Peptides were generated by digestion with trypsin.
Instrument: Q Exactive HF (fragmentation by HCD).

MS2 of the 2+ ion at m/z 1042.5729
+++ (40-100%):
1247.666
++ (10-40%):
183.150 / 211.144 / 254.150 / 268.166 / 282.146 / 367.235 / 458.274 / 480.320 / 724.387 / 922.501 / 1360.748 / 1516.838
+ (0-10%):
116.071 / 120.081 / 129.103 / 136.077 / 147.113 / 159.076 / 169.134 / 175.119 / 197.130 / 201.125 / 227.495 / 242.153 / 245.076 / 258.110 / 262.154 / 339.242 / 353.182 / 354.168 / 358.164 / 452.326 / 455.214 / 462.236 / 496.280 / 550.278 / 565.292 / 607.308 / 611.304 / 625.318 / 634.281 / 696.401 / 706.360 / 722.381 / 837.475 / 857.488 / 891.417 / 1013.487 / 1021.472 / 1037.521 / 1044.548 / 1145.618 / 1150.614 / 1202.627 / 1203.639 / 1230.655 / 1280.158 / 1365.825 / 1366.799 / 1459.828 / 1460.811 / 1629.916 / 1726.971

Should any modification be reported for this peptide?
No, there is none to report.

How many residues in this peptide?
19 residues.

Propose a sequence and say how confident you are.
#1 EDLPIGVIPIDSIYTPVSR (99%)

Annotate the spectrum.
immonium Y	136.077
internal PV-CO	169.134
y1	175.119
internal LP-CO	183.150
internal PV	197.130
internal SI	201.125
internal LP	211.144
b2	245.076
y2	262.154
internal PIG	268.166
b3	358.164
internal PIGV	367.235
b4	455.214
y4	458.274
internal PIGVI	480.320
b5-H2O	550.278
b6-H2O	607.308
b6	625.318
y6	722.381
b7	724.387
b8	837.475
y8	922.501
y9	1037.521
y10	1150.614
y11-NH3	1230.655
y11	1247.666
y12	1360.748
y13	1459.828
y14	1516.838
y15	1629.916
y16	1726.971

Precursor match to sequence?
The mass error is +5.3 ppm, as the calculated m/z is 1042.5673.

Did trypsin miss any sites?
Count: 0.